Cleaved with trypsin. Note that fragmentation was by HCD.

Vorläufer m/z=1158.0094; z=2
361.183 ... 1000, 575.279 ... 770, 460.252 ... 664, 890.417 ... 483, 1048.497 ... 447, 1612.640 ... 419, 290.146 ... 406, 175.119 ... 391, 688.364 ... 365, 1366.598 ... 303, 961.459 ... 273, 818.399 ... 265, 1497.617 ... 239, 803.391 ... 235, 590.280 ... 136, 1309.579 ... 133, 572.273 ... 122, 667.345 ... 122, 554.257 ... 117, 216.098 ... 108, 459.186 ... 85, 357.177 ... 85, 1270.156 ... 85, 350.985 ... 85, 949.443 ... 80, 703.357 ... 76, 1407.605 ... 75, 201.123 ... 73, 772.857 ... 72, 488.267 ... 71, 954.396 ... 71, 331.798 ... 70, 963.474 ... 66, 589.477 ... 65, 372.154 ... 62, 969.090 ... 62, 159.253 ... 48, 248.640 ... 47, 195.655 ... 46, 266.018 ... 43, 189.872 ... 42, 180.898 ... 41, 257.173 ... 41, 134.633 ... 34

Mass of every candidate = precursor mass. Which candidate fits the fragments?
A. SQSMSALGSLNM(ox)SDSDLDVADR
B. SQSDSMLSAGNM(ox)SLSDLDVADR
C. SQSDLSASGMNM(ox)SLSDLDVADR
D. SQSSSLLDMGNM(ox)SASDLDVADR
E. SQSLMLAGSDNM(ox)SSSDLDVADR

Answer: D, SQSSSLLDMGNM(ox)SASDLDVADR. b and y ions matched to peaks: 9 for A, 10 for B, 10 for C, 19 for D and 9 for E.

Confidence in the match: high, 99%
Ion assignments: 361.183 -> y3; 575.279 -> y5; 460.252 -> y4; 890.417 -> y8; 1048.497 -> y10; 1612.640 -> y15; 290.146 -> y2; 175.119 -> y1; 688.364 -> y6; 1366.598 -> y13; 961.459 -> y9; 818.399 -> b8; 1497.617 -> y14; 803.391 -> y7; 590.280 -> b6; 1309.579 -> y12; 572.273 -> b6-H2O; 216.098 -> b2; 459.186 -> b5-H2O; 949.443 -> b9; 703.357 -> b7; 1407.605 -> b14-H2O; 201.123 -> int. SL; 372.154 -> b4-H2O